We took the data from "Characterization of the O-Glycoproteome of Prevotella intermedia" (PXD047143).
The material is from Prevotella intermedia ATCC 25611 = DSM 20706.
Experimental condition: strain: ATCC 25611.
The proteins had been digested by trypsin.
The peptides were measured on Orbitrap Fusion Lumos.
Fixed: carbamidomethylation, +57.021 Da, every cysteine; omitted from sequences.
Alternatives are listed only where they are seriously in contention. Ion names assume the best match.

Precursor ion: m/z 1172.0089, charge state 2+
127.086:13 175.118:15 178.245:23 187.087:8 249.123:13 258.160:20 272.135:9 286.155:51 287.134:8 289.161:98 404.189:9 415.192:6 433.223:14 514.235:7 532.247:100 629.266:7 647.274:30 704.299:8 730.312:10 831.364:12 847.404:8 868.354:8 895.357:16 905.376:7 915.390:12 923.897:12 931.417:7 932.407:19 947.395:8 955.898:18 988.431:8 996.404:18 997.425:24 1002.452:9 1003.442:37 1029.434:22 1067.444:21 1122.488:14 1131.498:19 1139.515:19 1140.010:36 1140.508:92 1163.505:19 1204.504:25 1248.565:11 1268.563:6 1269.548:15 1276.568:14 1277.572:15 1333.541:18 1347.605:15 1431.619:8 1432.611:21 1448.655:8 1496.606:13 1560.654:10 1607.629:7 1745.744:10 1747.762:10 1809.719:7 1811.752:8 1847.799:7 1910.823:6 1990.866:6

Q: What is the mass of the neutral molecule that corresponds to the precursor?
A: The neutral mass is 2342.003 Da, from (m/z − 1.00728) × 2.

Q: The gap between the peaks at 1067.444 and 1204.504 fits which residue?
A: Between the peaks lies a gap of 137.060, matching histidine (H), for which the residue mass is 137.059.

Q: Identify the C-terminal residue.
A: That is arginine (R).

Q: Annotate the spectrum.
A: 175.118 y1 +R, 289.161 y2 +N, 404.189 y3 +D, 532.247 y4 +Q, 647.274 y5 +N[Deamidated], 895.357 y7 +TM[Oxidation], 996.404 y8 +T, 1067.444 y9 +A, 1204.504 y10 +H, 1333.541 y11 +E, 1496.606 y12 +Y, 905.376 y15 2+ +GQQ, 955.898 y16 2+ +T, 1029.434 y17 2+ +F, 286.155 b2 +VW, 433.223 b3 +F, 847.404 b7, 1139.515 b9 +YE, 1276.568 b10 +H, 1347.605 b11 +A, 1448.655 b12 +T, 1811.752 b15 +TM[Oxidation]N[Deamidated], 272.135 y2-NH3, 514.235 y4-H2O, 629.266 y5-H2O, 730.312 y6-CH4SO, 831.364 y7-CH4SO, 932.407 y8-CH4SO, 1003.442 y9-CH4SO, 1140.508 y10-CH4SO, 1269.548 y11-CH4SO, 1432.611 y12-CH4SO, 1607.629 y13-NH3, 868.354 y14-NH3 2+, 1745.744 y15-CH4SO, 923.897 y16-CH4SO 2+, 947.395 y16-NH3 2+, 1431.619 b12-NH3, 1747.762 b15-CH4SO, 1990.866 b17-CH4SO, 258.160 a2, 1140.010 precursor-CH4SO 2+, 1163.505 precursor-NH3 2+, 249.123 int FT, 287.134 int TGQ, 415.192 int TGQQ, 1277.572 b10 M+1

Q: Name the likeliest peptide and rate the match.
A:
1. VWFTGQQYEHATTM[Oxidation]N[Deamidated]QDNR, probability 99%

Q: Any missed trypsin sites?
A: No missed sites.